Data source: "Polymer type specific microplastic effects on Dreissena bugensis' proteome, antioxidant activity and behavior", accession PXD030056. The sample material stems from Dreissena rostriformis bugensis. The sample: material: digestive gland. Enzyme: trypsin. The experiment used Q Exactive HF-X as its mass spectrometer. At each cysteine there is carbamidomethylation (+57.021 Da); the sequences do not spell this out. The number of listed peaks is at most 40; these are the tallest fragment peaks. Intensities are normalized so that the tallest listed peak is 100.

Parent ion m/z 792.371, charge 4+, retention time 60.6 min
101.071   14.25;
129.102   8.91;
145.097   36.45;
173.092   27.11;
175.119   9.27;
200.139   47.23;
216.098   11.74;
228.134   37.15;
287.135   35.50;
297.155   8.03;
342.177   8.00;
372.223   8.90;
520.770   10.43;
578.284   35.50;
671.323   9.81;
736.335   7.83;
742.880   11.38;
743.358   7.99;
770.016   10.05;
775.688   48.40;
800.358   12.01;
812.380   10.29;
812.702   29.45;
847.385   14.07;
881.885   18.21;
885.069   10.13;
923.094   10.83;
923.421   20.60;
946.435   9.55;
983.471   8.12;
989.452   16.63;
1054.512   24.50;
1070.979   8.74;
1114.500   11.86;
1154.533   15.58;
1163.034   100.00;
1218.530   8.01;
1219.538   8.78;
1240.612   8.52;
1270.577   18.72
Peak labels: 101.071 immonium Q, 145.097 a2, 173.092 b2, 175.119 y1, 200.139 internal NI-CO, 216.098 internal SQ, 228.134 internal NI, 287.135 b3, 342.177 internal NIN, 520.770 y9(2+), 578.284 y10(2+), 775.688 y20(3+), 800.358 y14(2+), 847.385 y22(3+), 881.885 y15(2+), 885.069 y23(3+), 923.094 y24(3+), 923.421 y24(3+) 13C, 989.452 y17(2+), 1070.979 y18(2+), 1114.500 y19(2+), 1163.034 y20(2+), 1218.530 y21-NH3(2+), 1270.577 y11
Suggested sequence: TANINLSQPSYSKYEEADDRGNVSHQSR
ID confidence: 99%
PTMs: none; Molecular formula: C131H204N42O50; Protein match: PDZ and LIM domain protein Zasp (DPMN_030916, A0A9D4RGT9); Stretches of unproven order: T1-A2, S7-Q8, S12-K13, E15-A17, R20-S27